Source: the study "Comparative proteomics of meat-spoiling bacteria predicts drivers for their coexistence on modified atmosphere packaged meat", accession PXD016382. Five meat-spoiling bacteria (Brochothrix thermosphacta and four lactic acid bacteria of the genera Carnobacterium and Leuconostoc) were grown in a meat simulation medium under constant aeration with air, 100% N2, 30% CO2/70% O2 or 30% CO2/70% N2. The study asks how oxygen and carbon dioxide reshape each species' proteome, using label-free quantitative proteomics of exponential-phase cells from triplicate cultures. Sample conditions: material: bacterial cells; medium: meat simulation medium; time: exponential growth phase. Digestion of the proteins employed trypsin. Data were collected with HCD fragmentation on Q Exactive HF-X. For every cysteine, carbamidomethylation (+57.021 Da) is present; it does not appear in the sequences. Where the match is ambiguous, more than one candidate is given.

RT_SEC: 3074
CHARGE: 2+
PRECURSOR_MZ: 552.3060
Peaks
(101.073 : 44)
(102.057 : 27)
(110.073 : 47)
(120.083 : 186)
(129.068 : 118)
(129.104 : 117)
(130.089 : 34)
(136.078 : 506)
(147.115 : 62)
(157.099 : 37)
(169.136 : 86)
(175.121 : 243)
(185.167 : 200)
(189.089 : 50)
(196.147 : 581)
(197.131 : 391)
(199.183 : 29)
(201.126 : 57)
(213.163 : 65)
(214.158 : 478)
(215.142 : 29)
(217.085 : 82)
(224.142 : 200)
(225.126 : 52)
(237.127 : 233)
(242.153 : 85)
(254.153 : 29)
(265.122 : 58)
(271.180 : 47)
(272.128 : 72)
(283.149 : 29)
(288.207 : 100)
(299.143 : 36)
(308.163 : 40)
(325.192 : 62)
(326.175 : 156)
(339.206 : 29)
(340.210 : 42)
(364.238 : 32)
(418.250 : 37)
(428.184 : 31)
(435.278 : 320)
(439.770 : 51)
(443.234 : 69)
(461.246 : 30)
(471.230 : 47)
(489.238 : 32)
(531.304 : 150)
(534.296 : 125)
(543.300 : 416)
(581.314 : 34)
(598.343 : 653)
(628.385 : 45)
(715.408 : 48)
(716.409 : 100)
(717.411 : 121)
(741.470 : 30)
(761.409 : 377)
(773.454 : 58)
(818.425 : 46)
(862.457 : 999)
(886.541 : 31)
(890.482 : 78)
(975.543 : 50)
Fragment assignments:
y1 +R	175.121
y2 +I	288.207
y3 +F	435.278
y4 +Y	598.343
y5 +Y	761.409
y6 +T	862.457
y7 +I	975.543
b2 +QI	242.153
y2-NH3	271.180
y3-NH3	418.250
y4-NH3	581.314
b2-H2O	224.142
b2-NH3	225.126
b3-H2O	325.192
b3-NH3	326.175
b4-NH3	489.238
a1	101.073
a2	214.158
precursor-H2O++	543.300
int IT-H2O	197.131
int IT	215.142
int TY-CO	237.127
int TY	265.122
int TYY	428.184
F immonium	120.083
Y immonium	136.078
Assignment: QITYYFIR
Probability: 99%
Chemical formula: C54H78N12O13
Precursor mass error: +14.8 ppm
Explained intensity: 67%
Bond coverage: 7 of 7
Protein: Putative phosphoglycerate mutase (BTBSAS_60053, A0A2X0Q2N4)
Position in protein: 4-11
Precursor neutral mass: 1102.597 Da
Stretches of unproven order: none